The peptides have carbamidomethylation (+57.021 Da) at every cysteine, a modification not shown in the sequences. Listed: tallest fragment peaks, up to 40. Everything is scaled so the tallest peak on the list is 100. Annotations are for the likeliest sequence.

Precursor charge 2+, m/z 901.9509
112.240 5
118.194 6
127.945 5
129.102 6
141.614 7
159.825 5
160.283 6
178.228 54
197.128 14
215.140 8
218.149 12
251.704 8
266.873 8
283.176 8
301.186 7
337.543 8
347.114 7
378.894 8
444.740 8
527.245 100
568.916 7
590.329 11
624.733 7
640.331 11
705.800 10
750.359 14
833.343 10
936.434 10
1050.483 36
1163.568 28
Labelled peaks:
* 218.149 = y2 +AK
* 590.329 = y5 +MQI
* 750.359 = y6 +C
* 936.434 = y7 +W
* 1050.483 = y8 +N
* 1163.568 = y9 +L
* 197.128 = b2 +[Delta:H(2)C(2)]-LG
* 527.245 = b5 +SQD
* 640.331 = b6 +L
* 129.102 = y1-H2O
* 347.114 = WC internal
Best hit: [Delta:H(2)C(2)]-LGSQDLLNWCMQIAK 90%
Mods: an acetaldehyde adduct on the N-terminus
Monoisotopic mass: 1801.8855 Da
Precursor error: +1.0 ppm
Share of listed intensity explained: 58%
Cleavages seen: 8 of 14
Source protein: Receptor tyrosine-protein kinase erbB-2 (ERBB2, P04626)
Residues: 817-831
Measured neutral mass: 1801.887 Da
Stretches of unproven order: L1-G2, S3-D5, M11-I13, A14-K15

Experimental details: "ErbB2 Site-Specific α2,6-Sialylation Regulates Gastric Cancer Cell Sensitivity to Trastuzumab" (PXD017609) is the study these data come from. Organism(s): Homo sapiens. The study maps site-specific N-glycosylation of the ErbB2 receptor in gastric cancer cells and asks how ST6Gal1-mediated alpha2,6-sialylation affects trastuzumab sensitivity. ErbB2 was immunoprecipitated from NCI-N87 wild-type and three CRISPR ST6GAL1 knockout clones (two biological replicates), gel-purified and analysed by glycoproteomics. Experimental condition: material: ErbB2 immunoprecipitate, gel band. Protein cleavage by trypsin. Mass spectrometer: Orbitrap Fusion. Fragmentation method: HCD.